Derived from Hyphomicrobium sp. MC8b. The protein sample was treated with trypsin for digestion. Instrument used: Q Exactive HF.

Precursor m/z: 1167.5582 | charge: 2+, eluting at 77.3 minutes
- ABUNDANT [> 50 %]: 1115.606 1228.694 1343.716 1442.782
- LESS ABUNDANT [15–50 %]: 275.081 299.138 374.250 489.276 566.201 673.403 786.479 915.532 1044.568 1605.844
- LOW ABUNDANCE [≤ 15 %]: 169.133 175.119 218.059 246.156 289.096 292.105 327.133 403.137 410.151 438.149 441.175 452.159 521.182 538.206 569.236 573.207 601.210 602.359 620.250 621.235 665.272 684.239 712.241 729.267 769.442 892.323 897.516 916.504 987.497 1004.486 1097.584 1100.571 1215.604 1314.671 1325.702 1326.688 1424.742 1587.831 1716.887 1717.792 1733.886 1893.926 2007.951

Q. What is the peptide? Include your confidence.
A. YYGGC(cam)QYVDIAEQ(deam)LAIDRAK
Est. probability: 99%

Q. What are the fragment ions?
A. 218.059 [int. GC(cam)], 275.081 [int. GGC(cam)], 289.096 [int. C(cam)Q], 299.138 [a2], 327.133 [b2], 374.250 [y3], 403.137 [int. GGC(cam)Q], 441.175 [b4], 452.159 [int. C(cam)QY], 489.276 [y4], 573.207 [a5], 601.210 [b5], 602.359 [y5], 673.403 [y6], 712.241 [b6-NH3], 729.267 [b6], 769.442 [y7-NH3], 786.479 [y7], 892.323 [b7], 897.516 [y8-H2O], 915.532 [y8], 1004.486 [y18++], 1044.568 [y9], 1097.584 [y10-H2O], 1115.606 [y10], 1228.694 [y11], 1325.702 [y12-H2O], 1326.688 [y12-NH3], 1343.716 [y12], 1442.782 [y13], 1587.831 [y14-H2O], 1605.844 [y14], 1716.887 [y15-NH3], 1733.886 [y15], 1893.926 [y16], 2007.951 [y18]

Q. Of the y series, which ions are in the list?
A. y3, y4, y5, y6, y7, y8, y9, y10, y11, y12, y13, y14, y15, y16 and y18.

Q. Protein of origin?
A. Serine hydroxymethyltransferase (glyA, A0A1I7NFB8, Hyphomicrobium facile), residues 75 to 94.